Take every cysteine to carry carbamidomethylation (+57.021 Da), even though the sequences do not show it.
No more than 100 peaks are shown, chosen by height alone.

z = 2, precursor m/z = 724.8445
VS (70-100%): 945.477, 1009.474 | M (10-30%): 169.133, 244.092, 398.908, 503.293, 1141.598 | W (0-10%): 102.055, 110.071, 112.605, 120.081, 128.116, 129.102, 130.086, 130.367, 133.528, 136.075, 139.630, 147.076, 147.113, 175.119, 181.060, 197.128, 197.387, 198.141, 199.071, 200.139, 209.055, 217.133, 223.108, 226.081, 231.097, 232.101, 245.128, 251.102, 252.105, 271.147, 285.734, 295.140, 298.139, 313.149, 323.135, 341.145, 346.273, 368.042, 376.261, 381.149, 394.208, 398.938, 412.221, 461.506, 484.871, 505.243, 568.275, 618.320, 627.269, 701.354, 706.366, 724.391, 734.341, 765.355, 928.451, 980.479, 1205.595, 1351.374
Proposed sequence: ENPVPFM(ox)DSIQR
Confidence in the match: 0.99
Not ruled out: nothing close
Modifications: oxidation on M7
Theoretical neutral mass: 1447.6766 Da
Error: -1.5 ppm
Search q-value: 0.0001
From protein: Tetraspanin (Q86D97)
Protein positions: 136-147
Protein's organism: Schistosoma mansoni
Interpreted peaks:
y1	175.12
y4	503.29
y5	618.32
y6	765.36
y8	1009.47
y8^2+	505.24
y10	1205.60
b2	244.09
b3	341.15
y6-CH4SO	701.35
y8-CH4SO	945.48
y10-CH4SO	1141.60
b2-H2O	226.08
b3-H2O	323.14
a1	102.06
a3	313.15
imm(F)	120.08

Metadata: organism=Schistosoma mansoni. Conditions of this sample: material: esophageal fragment of adult worm; time: adult, 45 days after mouse infection. For digestion, trypsin was used. Acquisition instrument: Q Exactive HF.